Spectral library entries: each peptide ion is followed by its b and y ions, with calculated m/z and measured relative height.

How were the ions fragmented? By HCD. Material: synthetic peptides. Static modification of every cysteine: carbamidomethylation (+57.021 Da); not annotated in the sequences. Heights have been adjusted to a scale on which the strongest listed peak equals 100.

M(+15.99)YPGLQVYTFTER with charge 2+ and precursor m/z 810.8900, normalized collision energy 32
175.119 (19) y1, 304.162 (3) y2, 311.106 (16) b2, 405.209 (8) y3, 408.159 (6) b3
465.180 (5) b4, 552.278 (12) y4, 578.264 (2) b5, 653.325 (26) y5, 655.841 (54) y11 2+
706.323 (2) b6, 737.372 (4) y12 2+, 816.389 (65) y6, 915.457 (52) y7, 1043.516 (49) y8
1069.502 (1) b9, 1156.600 (14) y9, 1213.621 (28) y10, 1310.674 (100) y11, 1473.737 (2) y12

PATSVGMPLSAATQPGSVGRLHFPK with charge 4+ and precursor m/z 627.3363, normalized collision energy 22
147.113 (1) y1, 169.097 (3) b2, 244.166 (4) y2, 270.145 (5) b3, 391.234 (1) y3
398.896 (2) y11 3+, 441.582 (1) y12 3+, 456.245 (4) b5, 475.265 (3) y13 3+, 498.944 (3) y14 3+
513.267 (16) b6, 522.623 (3) y15 3+, 549.314 (1) y10 2+, 551.634 (10) y16 3+, 589.328 (1) y17 3+
597.841 (51) y11 2+, 621.679 (100) y18 3+, 644.307 (45) b7, 661.870 (14) y12 2+, 665.359 (2) y19 3+
684.367 (1) y20 3+, 712.394 (40) y13 2+, 741.360 (2) b8, 747.912 (39) y14 2+, 780.083 (1) y23 3+
783.431 (29) y15 2+, 826.947 (62) y16 2+, 854.444 (8) b9, 883.489 (10) y17 2+, 932.015 (11) y18 2+
941.476 (2) b10, 1012.513 (3) b11, 1083.550 (1) b12, 1194.674 (1) y11

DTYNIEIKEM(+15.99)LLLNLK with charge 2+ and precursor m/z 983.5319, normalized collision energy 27
147.113 (33) y1, 217.082 (14) b2, 260.197 (50) y2, 374.240 (95) y3, 380.145 (16) b3
487.324 (62) y4, 494.188 (100) b4, 600.408 (33) y5, 607.272 (67) b5, 627.290 (7) b10 2+
683.832 (20) b11 2+, 713.492 (12) y6, 736.315 (57) b6, 736.941 (20) y12 2+, 740.374 (13) b12 2+
793.963 (49) y13 2+, 796.916 (9) b13 2+, 849.399 (37) b7, 860.527 (20) y7, 875.495 (39) y14 2+
910.479 (38) b15 2+, 926.018 (43) y15 2+, 977.494 (8) b8, 989.570 (61) y8, 1106.536 (17) b9
1117.665 (85) y9, 1230.749 (57) y10, 1253.572 (15) b10, 1359.792 (91) y11, 1366.656 (21) b11
1472.876 (18) y12, 1479.740 (18) b12, 1586.919 (13) y13, 1592.824 (20) b13, 1706.867 (10) b14

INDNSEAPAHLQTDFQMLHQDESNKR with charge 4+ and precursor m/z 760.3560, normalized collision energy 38
175.119 (84) y1, 228.134 (47) b2, 303.214 (13) y2, 343.161 (24) b3, 417.257 (8) y3
438.712 (2) y7 2+, 457.204 (2) b4, 504.289 (39) y4, 507.242 (73) y8 2+, 544.236 (2) b5
563.784 (14) y9 2+, 629.304 (12) y10 2+, 633.331 (67) y5, 709.673 (20) y17 3+, 733.352 (10) y18 3+
748.358 (73) y6, 765.703 (28) y19 3+, 766.867 (22) y12 2+, 789.382 (15) y20 3+, 824.381 (9) y13 2+
832.396 (3) y21 3+, 841.369 (5) b8, 861.407 (5) y22 3+, 874.905 (15) y14 2+, 876.417 (99) y7
938.934 (17) y15 2+, 995.476 (26) y16 2+, 1013.470 (100) b18 2+, 1013.476 (100) y8, 1064.005 (13) y17 2+
1099.524 (7) y18 2+, 1126.560 (39) y9, 1148.050 (25) y19 2+, 1183.569 (3) y20 2+, 1257.600 (21) y10
1385.659 (8) y11, 1532.727 (10) y12, 1647.754 (5) y13, 1748.802 (6) y14

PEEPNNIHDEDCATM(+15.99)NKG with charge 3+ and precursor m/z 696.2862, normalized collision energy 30
204.134 (13) y2, 227.103 (100) b2, 318.177 (12) y3, 356.145 (79) b3, 465.213 (9) y4
466.217 (10) b8 2+, 523.731 (11) b9 2+, 566.260 (10) y5, 567.241 (5) b5, 588.252 (5) b10 2+
637.297 (6) y6, 645.765 (11) b11 2+, 647.245 (18) y11 2+, 681.284 (16) b6, 703.787 (4) y12 2+
725.781 (4) b12 2+, 760.809 (5) y13 2+, 761.299 (6) b13 2+, 794.368 (15) b7, 797.328 (12) y7
811.823 (5) b14 2+, 817.830 (6) y14 2+, 866.357 (71) y15 2+, 885.341 (4) b15 2+, 912.355 (7) y8
930.878 (20) y16 2+, 995.399 (15) y17 2+, 1041.398 (7) y9, 1156.425 (16) y10, 1293.483 (15) y11

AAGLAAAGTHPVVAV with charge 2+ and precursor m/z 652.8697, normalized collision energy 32
118.086 (11) y1, 143.081 (29) b2, 189.123 (27) y2, 200.103 (100) b3, 288.192 (7) y3
313.187 (60) b4, 384.224 (37) b5, 387.260 (1) y4, 455.261 (19) b6, 484.313 (26) y5
526.298 (5) b7, 558.812 (1) b13 2+, 583.320 (1) b8, 594.330 (1) b14 2+, 621.372 (6) y6
684.367 (1) b9, 722.420 (2) y7, 779.441 (16) y8, 821.426 (5) b10, 850.478 (23) y9
918.479 (1) b11, 921.515 (33) y10, 992.552 (43) y11, 1017.548 (6) b12, 1105.636 (2) y12
1116.616 (6) b13, 1162.658 (6) y13, 1187.653 (2) b14

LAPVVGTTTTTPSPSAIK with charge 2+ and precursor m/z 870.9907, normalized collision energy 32
147.113 (14) y1, 185.128 (9) b2, 260.197 (5) y2, 282.181 (25) b3, 331.234 (7) y3
381.250 (20) b4, 480.318 (8) b5, 515.319 (39) y5, 602.351 (4) y6, 680.870 (4) y14 2+
699.404 (72) y7, 778.930 (35) y16 2+, 800.451 (28) y8, 901.499 (33) y9, 1002.547 (37) y10
1103.594 (34) y11, 1204.642 (23) y12, 1261.663 (100) y13, 1360.732 (49) y14

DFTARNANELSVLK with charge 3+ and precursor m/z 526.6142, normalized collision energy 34
147.113 (36) y1, 260.197 (32) y2, 263.103 (22) b2, 280.194 (1) y5 2+, 353.169 (1) b6 2+
359.265 (7) y3, 364.150 (4) b3, 388.688 (1) b7 2+, 446.297 (23) y4, 510.231 (1) b9 2+
559.381 (14) y5, 572.328 (5) y10 2+, 607.846 (24) y11 2+, 658.370 (100) y12 2+, 688.424 (8) y6
705.331 (3) b6, 731.904 (1) y13 2+, 776.369 (2) b7, 802.467 (4) y7, 890.411 (1) b8
987.547 (1) y9, 1019.454 (2) b9

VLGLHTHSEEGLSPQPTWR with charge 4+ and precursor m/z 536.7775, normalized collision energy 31
175.119 (12) y1, 213.160 (5) b2, 270.181 (2) b3, 280.153 (19) y4 2+, 361.198 (3) y2
392.709 (7) y6 2+, 462.246 (11) y3, 487.756 (5) b9 2+, 552.278 (8) b10 2+, 559.299 (100) y4
580.788 (42) b11 2+, 637.330 (18) b12 2+, 650.320 (2) y11 2+, 680.846 (29) b13 2+, 687.357 (4) y5
729.373 (3) b14 2+, 758.431 (4) b7, 784.410 (5) y6, 845.463 (3) b8, 1160.569 (5) b11

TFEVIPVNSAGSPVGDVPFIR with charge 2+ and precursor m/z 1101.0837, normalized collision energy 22
175.119 (8) y1, 249.123 (6) b2, 288.203 (2) y2, 378.166 (22) b3, 477.234 (87) b4
532.324 (32) y4, 572.311 (18) y11 2+, 590.318 (83) b5, 631.393 (10) y5, 687.371 (2) b6
746.420 (1) y6, 786.440 (5) b7, 803.441 (11) y7, 806.428 (64) y16 2+, 862.970 (15) y17 2+
900.483 (5) b8, 912.504 (3) y18 2+, 977.026 (4) y19 2+, 987.515 (5) b9, 999.562 (22) y9
1058.552 (5) b10, 1086.594 (5) y10, 1115.573 (2) b11, 1143.616 (15) y11, 1202.605 (8) b12
1214.653 (6) y12, 1301.685 (7) y13, 1398.726 (4) b14, 1415.728 (8) y14, 1514.796 (1) y15
1570.775 (2) b16, 1611.849 (100) y16, 1669.843 (5) b17, 1724.933 (5) y17

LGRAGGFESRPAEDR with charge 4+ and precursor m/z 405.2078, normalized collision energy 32
164.111 (1) b3 2+, 171.113 (1) b2, 175.119 (15) y1, 290.146 (13) y2, 294.143 (4) y5 2+
327.214 (1) b3, 369.512 (1) y9 3+, 372.193 (1) y6 2+, 394.706 (1) b8 2+, 398.251 (1) b4
415.709 (36) y7 2+, 419.188 (1) y3, 455.272 (2) b5, 480.231 (24) y8 2+, 483.239 (3) y13 3+
490.226 (2) y4, 502.247 (100) y14 3+, 512.294 (11) b6, 553.765 (3) y9 2+, 582.276 (2) y10 2+
587.278 (16) y5, 610.786 (4) y11 2+, 646.305 (7) y12 2+, 659.362 (3) b7

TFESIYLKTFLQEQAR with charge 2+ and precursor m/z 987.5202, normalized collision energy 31
175.119 (9) y1, 246.156 (4) y2, 249.123 (34) b2, 374.215 (12) y3, 378.166 (20) b3
465.198 (24) b4, 503.257 (8) y4, 560.809 (10) y9 2+, 578.282 (8) b5, 617.351 (4) y10 2+
631.316 (14) y5, 698.883 (13) y11 2+, 741.345 (8) b6, 744.400 (22) y6, 755.425 (6) y12 2+
798.941 (15) y13 2+, 854.429 (6) b7, 863.462 (15) y14 2+, 891.468 (36) y7, 936.996 (4) y15 2+
982.524 (2) b8, 992.516 (100) y8, 1083.572 (7) b9, 1120.611 (98) y9, 1233.695 (66) y10
1343.725 (2) b11, 1396.758 (94) y11, 1509.842 (11) y12, 1596.874 (14) y13, 1600.826 (1) b13
1725.917 (8) y14

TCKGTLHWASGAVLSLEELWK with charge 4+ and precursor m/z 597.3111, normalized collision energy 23
147.113 (8) y1, 262.086 (3) b2, 331.171 (1) b6 2+, 333.192 (7) y2, 409.226 (6) y6 2+
446.276 (4) y3, 452.742 (10) y7 2+, 457.228 (1) b13 3+, 509.284 (13) y8 2+, 523.933 (9) b15 3+
575.319 (9) y4, 600.285 (1) b11 2+, 635.803 (48) b12 2+, 685.338 (100) b13 2+, 685.351 (100) b19 3+
704.361 (37) y5, 741.880 (19) b14 2+, 747.377 (2) b20 3+, 785.396 (14) b15 2+, 817.445 (20) y6
904.477 (46) y7, 906.459 (9) b17 2+, 970.980 (2) b18 2+, 1017.562 (8) y8, 1027.522 (2) b19 2+

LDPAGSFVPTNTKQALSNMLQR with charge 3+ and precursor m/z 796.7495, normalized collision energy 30
175.119 (8) y1, 229.118 (12) b2, 303.178 (3) y2, 326.171 (6) b3, 397.208 (3) b4
416.262 (4) y3, 454.230 (4) b5, 541.262 (8) b6, 547.302 (4) y4, 594.830 (3) y10 2+
645.353 (3) y11 2+, 661.345 (5) y5, 688.330 (3) b7, 702.375 (2) y12 2+, 748.377 (16) y6
752.899 (3) y13 2+, 787.398 (6) b8, 801.425 (100) y14 2+, 850.959 (22) y15 2+, 861.461 (12) y7
924.493 (15) y16 2+, 932.498 (15) y8, 968.009 (9) y17 2+, 996.520 (38) y18 2+, 1032.039 (18) y19 2+
1060.557 (18) y9, 1080.565 (14) y20 2+, 1188.652 (3) y10, 1601.843 (10) y14